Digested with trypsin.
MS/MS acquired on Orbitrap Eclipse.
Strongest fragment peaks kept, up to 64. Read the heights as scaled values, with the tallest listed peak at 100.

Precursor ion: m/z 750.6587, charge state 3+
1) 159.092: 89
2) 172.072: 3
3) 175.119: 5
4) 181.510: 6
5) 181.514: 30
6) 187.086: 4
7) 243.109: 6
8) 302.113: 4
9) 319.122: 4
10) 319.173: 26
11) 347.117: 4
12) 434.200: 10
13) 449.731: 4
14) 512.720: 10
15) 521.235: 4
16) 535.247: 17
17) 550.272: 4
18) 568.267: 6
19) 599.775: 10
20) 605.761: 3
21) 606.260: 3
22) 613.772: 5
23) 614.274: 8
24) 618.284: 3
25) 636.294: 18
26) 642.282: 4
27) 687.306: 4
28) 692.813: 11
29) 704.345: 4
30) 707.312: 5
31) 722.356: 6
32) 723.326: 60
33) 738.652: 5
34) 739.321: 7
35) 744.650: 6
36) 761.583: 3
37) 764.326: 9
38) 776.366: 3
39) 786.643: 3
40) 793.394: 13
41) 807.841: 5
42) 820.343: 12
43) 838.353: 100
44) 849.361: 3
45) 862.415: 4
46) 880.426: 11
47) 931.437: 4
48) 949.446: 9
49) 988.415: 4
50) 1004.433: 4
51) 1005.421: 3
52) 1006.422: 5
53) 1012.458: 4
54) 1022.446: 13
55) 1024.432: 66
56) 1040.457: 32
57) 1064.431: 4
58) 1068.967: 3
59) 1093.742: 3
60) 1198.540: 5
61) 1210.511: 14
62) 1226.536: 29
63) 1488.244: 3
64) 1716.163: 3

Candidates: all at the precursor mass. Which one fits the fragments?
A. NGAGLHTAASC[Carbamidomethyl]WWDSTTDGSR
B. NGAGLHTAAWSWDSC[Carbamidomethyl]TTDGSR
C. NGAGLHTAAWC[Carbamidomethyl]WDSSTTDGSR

A, namely NGAGLHTAASC[Carbamidomethyl]WWDSTTDGSR. The b and y ions that match come to 23 for A, 12 for B and 14 for C.

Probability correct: 0.99
Peak identities: 159.092 immonium W, 172.072 b2, 175.119 y1, 243.109 b3, 302.113 int. WD, 319.122 int. C[Carbamidomethyl]W-CO, 319.173 y3, 347.117 int. C[Carbamidomethyl]W, 434.200 y4, 512.720 y9 2+, 535.247 y5, 550.272 b6, 605.761 y10 2+, 606.260 y10 2+ isotope, 613.772 b12 2+, 614.274 b12 2+ isotope, 618.284 y6-H2O, 636.294 y6, 704.345 b8-H2O, 722.356 b8, 723.326 y7, 744.650 prec-H2O 3+, 764.326 b14 2+, 776.366 b9-NH3, 793.394 b9, 807.841 b15 2+, 820.343 y8-H2O, 838.353 y8, 849.361 b16-H2O 2+, 862.415 b10-H2O, 880.426 b10, 1004.433 y18 2+, 1006.422 y9-H2O, 1012.458 a11, 1022.446 b11-H2O, 1024.432 y9, 1040.457 b11, 1198.540 a12, 1210.511 y10, 1226.536 b12